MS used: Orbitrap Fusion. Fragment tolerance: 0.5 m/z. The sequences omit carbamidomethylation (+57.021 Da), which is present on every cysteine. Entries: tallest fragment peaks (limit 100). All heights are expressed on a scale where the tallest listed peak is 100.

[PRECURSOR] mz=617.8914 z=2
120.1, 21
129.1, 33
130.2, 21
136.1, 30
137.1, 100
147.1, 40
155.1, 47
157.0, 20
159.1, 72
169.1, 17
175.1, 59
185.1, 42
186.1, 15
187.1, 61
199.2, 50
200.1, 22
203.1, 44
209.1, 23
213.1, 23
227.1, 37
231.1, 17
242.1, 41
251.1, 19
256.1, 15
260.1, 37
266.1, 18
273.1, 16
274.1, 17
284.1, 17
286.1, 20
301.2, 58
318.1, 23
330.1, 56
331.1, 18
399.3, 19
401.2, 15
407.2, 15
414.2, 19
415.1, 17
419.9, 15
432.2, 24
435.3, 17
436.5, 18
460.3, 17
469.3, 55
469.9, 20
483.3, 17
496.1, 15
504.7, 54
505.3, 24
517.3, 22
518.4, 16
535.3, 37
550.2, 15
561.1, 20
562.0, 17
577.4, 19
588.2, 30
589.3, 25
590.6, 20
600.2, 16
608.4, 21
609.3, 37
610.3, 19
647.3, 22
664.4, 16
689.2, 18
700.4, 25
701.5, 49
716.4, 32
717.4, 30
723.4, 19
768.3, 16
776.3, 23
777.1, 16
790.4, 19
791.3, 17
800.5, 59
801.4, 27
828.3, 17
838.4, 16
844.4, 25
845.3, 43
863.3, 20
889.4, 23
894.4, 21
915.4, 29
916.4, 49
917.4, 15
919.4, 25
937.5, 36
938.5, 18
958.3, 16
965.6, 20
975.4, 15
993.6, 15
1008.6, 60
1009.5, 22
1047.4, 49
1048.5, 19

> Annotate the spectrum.
137.1  y1-H2O
1008.6  y9
800.5  y7
469.3  y8^2
504.7  y9^2
199.2  a2
701.5  y6
155.1  y1
242.1  y2
535.3  y5
227.1  b2
937.5  y8
801.4  y7 iso1
700.4  b6
209.1  b2-H2O
1009.5  y9 iso1
938.5  y8 iso1
435.3  b4
993.6  b9

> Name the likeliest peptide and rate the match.
LLAHVR(+10)PPVSK(+8)
ID confidence: very strong, 99%

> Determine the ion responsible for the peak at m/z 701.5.
m/z 701.5 = y6; the last 6 residues (RPPVSK), charge 1+.